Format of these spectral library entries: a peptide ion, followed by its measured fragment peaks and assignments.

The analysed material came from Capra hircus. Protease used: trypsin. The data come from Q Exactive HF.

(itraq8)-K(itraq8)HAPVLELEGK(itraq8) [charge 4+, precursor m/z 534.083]
102.055	25 "immonium E",
110.071	49 "immonium H",
141.091	10,
145.100	13,
147.109	16,
153.108	14,
163.112	9,
169.134	30 "PV-CO internal",
197.129	22 "PV internal",
201.182	33,
203.183	23,
205.191	13,
215.140	14,
219.192	26,
221.194	20,
223.201	10,
243.133	11 "LE internal",
282.861	23,
292.193	42 "b2^3+",
305.208	15 "tag ion",
315.872	46 "b3^3+",
323.219	9,
348.222	20 "b4^3+",
369.256	45 "b1^2+",
371.914	20,
381.246	32 "b5^3+",
423.788	35,
437.785	68 "b2^2+",
451.313	22 "y1",
459.307	31,
473.304	100 "b3^2+",
508.336	44 "y2",
521.831	20 "b4^2+",
557.367	21,
571.365	38 "b5^2+",
619.367	10 "y3-H2O",
627.903	14 "b6^2+",
637.378	24 "y3",
692.430	16 "b7^2+",
737.505	11 "b1"
ID confidence: 99%

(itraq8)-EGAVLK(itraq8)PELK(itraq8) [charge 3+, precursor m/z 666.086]
110.071	59,
139.087	35,
141.091	35,
141.104	14,
143.104	16,
145.101	42,
147.109	59,
149.117	21,
157.096	24,
159.104	31,
163.112	26,
165.118	16,
169.134	26,
175.119	61,
197.128	35,
201.183	100,
203.184	89,
205.190	59,
219.193	61,
221.194	50,
223.201	30,
305.208	37,
393.251	25,
434.251	45 "b1",
451.315	44 "y1",
470.308	18,
491.275	19 "b2",
492.317	17,
507.332	17,
534.316	20 "a3",
550.334	48,
562.309	52 "b3",
564.401	15 "y2",
567.359	26,
603.883	14 "b6^2+",
648.420	18,
649.405	34,
661.377	51 "b4",
774.471	29 "b5",
790.493	51 "y4"
ID confidence: 99%

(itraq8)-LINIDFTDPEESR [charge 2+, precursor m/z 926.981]
110.072	4,
112.087	4 "immonium R-NH3",
139.087	4,
141.092	5,
145.101	6,
147.109	13,
149.117	4,
158.093	6 "y1-NH3",
159.105	4,
175.119	14 "y1",
201.184	11,
203.185	7,
205.190	4,
219.193	4,
221.194	4,
227.101	11 "PE internal",
227.426	10,
228.136	3 "IN internal",
245.125	4 "y2-NH3",
262.151	25 "y2",
304.224	9,
305.209	9 "tag ion",
356.148	9,
390.298	11 "a1",
391.193	11 "y3",
418.294	42 "b1",
443.174	3 "TDPE internal",
531.379	7 "b2",
599.279	4 "y5-H2O",
600.267	10 "y5-NH3",
601.260	5,
617.290	100 "y5",
645.421	9 "b3",
873.524	5 "b5",
980.429	8 "y8",
1095.451	3 "y9",
1237.656	5,
1323.597	7,
1436.666	4,
1549.761	6
ID confidence: 99%

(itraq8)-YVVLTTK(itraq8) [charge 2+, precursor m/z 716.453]
101.071	12,
110.071	43,
136.076	23 "immonium Y",
139.087	20,
141.092	48,
145.101	39,
147.109	54,
149.117	24,
157.098	12,
159.104	65,
163.111	25,
175.119	29,
185.084	14,
191.107	19,
201.183	64,
203.184	73,
205.191	31,
213.088	19,
213.159	21,
219.193	36,
221.194	42,
223.201	26,
227.428	40,
228.126	45,
270.148	19,
305.208	43 "tag ion",
323.216	13,
342.204	12,
418.293	16,
440.276	32 "a1",
451.315	44 "y1",
468.271	100 "b1",
539.350	18 "a2",
552.363	20 "y2",
567.341	58 "b2",
653.408	26 "y3",
666.408	41 "b3",
766.502	13,
1127.647	29,
1285.684	13
ID confidence: 99%

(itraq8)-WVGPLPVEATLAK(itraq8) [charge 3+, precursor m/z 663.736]
141.093	10,
145.101	11,
147.109	13,
149.117	11,
155.082	11 "GP internal",
169.134	59 "PV-CO internal",
172.109	9,
173.093	9 "AT internal",
183.077	16,
187.144	14,
197.128	40 "PV internal",
201.182	25,
203.184	27,
205.191	11,
219.193	21,
221.195	23,
223.202	14,
229.118	10 "VE internal",
266.115	9,
305.211	17 "tag ion",
326.171	48 "PVE internal",
351.208	8,
372.718	13,
397.211	11,
415.266	8,
451.314	49 "y1",
463.293	14 "a1",
477.785	14,
491.287	57 "b1",
522.353	85 "y2",
590.356	41 "b2",
635.436	18 "y3",
647.379	71 "b3",
658.418	9,
715.450	11,
736.487	16 "y4",
829.516	33 "a5",
856.528	8,
857.516	100 "b5",
1053.628	10 "b7"
ID confidence: 99%

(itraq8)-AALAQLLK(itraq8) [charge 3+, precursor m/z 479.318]
101.071	25 "immonium Q",
110.072	6,
129.102	5,
130.086	4,
136.075	6,
141.093	8,
145.101	5,
147.109	14,
153.107	10,
183.149	6,
185.128	4 "AL internal",
197.128	5,
200.103	12 "AQ internal",
201.183	17,
203.183	20,
205.190	9,
213.115	5,
215.120	4,
219.193	12,
221.194	16,
223.201	7,
280.688	6,
305.207	11 "tag ion",
316.207	6,
376.245	49 "b1",
392.240	5,
419.289	10 "a2",
445.268	4,
446.280	4,
447.282	100 "b2",
451.314	59 "y1",
532.370	12 "a3",
558.355	4,
560.366	76 "b3",
564.396	30 "y2",
631.404	33 "b4",
648.429	6,
677.483	9 "y3",
731.473	5,
759.462	26 "b5"
ID confidence: 99%